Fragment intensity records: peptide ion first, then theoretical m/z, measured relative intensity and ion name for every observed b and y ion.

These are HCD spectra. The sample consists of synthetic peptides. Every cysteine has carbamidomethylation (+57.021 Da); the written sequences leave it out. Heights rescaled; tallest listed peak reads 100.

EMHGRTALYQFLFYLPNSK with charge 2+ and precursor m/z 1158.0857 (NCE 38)
147.113 [4] y1, 234.145 [28] y2, 348.188 [20] y3, 398.149 [6] b3, 445.241 [100] y4
530.256 [12] b9^2, 558.325 [15] y5, 594.285 [87] b10^2, 611.272 [2] b5, 667.819 [59] b11^2
710.369 [3] y11^2, 724.361 [24] b12^2, 783.357 [6] b7, 797.895 [3] b13^2, 868.456 [6] y7
879.427 [6] b14^2, 896.441 [12] b8, 1059.504 [13] b9, 1187.563 [15] b10, 1334.631 [9] b11
1419.731 [7] y11, 1447.715 [6] b12, 1594.783 [3] b13

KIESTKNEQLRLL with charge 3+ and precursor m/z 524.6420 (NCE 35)
132.102 [7] y1, 242.186 [14] b2, 245.186 [8] y2, 371.229 [8] b3, 401.227 [4] b7^2
401.287 [31] y3, 458.261 [3] b4, 465.748 [5] b8^2, 507.309 [21] y8^2, 514.371 [54] y4
529.777 [3] b9^2, 557.833 [17] y9^2, 559.309 [14] b5, 586.320 [4] b10^2, 601.349 [36] y10^2
642.430 [57] y5, 664.370 [4] b11^2, 665.870 [100] y11^2, 687.404 [13] b6, 722.412 [68] y12^2
771.472 [59] y6, 885.515 [78] y7, 1013.610 [11] y8, 1114.658 [6] y9, 1201.690 [8] y10

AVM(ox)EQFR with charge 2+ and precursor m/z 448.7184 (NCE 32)
171.113 [38] b2, 175.119 [16] y1, 318.148 [8] b3, 322.187 [17] y2, 363.666 [11] y5^2
413.200 [8] y6^2, 447.191 [1] b4, 450.246 [32] y3, 579.289 [83] y4, 726.324 [100] y5
825.392 [2] y6

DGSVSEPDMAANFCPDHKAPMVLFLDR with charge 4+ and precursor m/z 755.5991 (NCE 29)
173.056 [11] b2, 175.119 [10] y1, 260.088 [43] b3, 359.156 [5] b4, 403.230 [4] y3
446.188 [4] b5, 481.259 [1] y12^3, 495.776 [6] y8^2, 550.298 [11] y4, 575.231 [3] b6
595.342 [2] y10^2, 663.382 [11] y5, 663.871 [18] y11^2, 701.349 [4] y18^3, 721.385 [2] y12^2
745.029 [2] y19^3, 762.451 [5] y6, 769.911 [16] y13^2, 783.371 [4] y20^3, 815.722 [100] y21^3
849.926 [15] y14^2, 887.747 [5] y23^3, 923.461 [14] y15^2, 980.482 [21] y16^2, 990.544 [28] y8
1016.001 [29] y17^2, 1051.519 [27] y18^2, 1061.581 [14] y9, 1117.039 [13] y19^2, 1174.553 [8] y20^2
1189.676 [4] y10, 1223.079 [19] y21^2, 1326.735 [3] y11, 1538.815 [3] y13